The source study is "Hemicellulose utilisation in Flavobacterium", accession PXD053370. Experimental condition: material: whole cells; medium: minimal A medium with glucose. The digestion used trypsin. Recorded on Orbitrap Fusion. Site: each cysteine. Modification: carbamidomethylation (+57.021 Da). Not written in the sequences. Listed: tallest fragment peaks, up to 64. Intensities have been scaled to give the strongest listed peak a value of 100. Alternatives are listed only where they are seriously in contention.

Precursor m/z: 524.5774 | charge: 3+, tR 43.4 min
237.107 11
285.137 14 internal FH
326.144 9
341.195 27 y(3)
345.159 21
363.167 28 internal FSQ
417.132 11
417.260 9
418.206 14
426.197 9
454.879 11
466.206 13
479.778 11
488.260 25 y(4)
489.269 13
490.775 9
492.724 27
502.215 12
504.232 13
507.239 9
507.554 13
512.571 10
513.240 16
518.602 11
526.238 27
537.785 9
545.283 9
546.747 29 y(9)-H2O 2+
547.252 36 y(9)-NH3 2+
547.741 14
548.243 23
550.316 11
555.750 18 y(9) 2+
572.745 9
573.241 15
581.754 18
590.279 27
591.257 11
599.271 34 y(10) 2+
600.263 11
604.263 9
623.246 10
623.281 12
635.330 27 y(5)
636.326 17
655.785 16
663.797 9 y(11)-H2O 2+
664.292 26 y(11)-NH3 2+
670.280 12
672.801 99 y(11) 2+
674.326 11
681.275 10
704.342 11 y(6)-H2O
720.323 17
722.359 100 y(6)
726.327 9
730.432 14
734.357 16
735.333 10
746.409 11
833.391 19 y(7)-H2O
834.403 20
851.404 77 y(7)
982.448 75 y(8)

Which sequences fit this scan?
  NIFSQMESFFHGK (highly likely, 90%)

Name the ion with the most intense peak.
m/z 722.359 is y(6): the last 6 residues (SFFHGK), charge 1+.

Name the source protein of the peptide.
GHMP kinase N-terminal domain-containing protein (BB050_01229, A0AAC9D0A5, Flavobacterium anhuiense), residues 133 to 145 (other genes whose proteins hold it: 2).

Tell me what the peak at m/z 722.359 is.
The ion observed at m/z 722.359 is y(6). It represents the last 6 residues (SFFHGK), charge 1+.

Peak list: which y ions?
y3, y4, y5, y6, y7, y8, y9, y10 and y11.